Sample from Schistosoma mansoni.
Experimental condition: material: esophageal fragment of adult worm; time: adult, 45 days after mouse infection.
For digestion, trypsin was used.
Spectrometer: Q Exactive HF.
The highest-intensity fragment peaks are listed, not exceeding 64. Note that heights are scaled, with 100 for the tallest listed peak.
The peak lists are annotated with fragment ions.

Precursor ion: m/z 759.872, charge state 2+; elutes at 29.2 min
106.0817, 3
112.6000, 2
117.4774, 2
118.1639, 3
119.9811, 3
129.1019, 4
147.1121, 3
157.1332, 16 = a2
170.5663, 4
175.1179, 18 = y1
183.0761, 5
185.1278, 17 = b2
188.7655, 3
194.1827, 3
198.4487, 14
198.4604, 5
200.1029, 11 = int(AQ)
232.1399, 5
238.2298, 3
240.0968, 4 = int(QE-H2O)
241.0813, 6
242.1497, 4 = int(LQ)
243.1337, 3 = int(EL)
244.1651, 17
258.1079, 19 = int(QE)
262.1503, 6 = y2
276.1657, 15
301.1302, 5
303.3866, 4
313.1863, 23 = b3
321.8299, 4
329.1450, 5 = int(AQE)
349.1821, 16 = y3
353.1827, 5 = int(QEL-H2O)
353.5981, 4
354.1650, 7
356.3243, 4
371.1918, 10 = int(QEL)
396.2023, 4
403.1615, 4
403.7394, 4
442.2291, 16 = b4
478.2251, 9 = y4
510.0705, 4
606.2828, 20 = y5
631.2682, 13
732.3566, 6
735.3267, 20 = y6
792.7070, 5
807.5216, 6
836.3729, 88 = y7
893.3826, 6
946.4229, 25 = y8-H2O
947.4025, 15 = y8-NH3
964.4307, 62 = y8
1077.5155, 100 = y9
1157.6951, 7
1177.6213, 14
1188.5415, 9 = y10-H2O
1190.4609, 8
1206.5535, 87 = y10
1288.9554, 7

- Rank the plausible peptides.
  LAQELQTEQESSR (firm, 99%)

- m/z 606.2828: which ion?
  At m/z 606.2828: y5, corresponding to the last 5 residues (QESSR), charge 1+.

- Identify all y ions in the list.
  y1, y2, y3, y4, y5, y6, y7, y8, y9 and y10.

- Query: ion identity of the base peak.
  For m/z 1077.5155, the assignment is y9: the last 9 residues (LQTEQESSR), charge 1+.

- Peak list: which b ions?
  b2, b3 and b4.